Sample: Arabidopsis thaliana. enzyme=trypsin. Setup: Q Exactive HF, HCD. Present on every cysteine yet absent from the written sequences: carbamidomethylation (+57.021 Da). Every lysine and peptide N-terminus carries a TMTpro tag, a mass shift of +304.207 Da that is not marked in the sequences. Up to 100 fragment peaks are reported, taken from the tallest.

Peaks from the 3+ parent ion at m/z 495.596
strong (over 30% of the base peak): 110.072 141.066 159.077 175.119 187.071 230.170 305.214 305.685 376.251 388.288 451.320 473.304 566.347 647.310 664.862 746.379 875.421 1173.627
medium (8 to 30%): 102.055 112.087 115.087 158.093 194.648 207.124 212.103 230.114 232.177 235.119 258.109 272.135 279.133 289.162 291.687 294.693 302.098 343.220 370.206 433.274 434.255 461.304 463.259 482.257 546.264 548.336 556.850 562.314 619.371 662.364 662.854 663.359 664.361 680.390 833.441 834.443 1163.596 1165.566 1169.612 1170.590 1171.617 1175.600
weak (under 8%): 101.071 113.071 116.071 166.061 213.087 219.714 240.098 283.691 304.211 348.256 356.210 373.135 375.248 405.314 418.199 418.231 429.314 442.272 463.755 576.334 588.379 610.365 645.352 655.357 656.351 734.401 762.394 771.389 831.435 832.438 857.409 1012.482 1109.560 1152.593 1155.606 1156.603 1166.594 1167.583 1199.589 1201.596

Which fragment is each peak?
cleaved tag at 305.214 | b1 at 376.251 | y1 at 175.119 | imm. H at 110.072 | b3++ at 305.685 | b2 at 473.304 | y5 at 647.310 | y6 at 746.379 | y7 at 875.421 | b4++ at 370.206 | y2 at 289.162 | imm. R-NH3 at 112.087 | y1-NH3 at 158.093 | y4 at 546.264 | imm. E at 102.055 | y2-NH3 at 272.135 | imm. Q at 101.071 | b3 at 610.365 | a1 at 348.256 | y7-H2O at 857.409 | y8 at 1012.482

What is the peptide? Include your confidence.
APHEVTQENR
Posterior probability: 99%

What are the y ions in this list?
y1, y2, y4, y5, y6, y7 and y8.

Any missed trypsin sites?
Zero missed sites.

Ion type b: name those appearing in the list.
b1, b2, b3 and b4.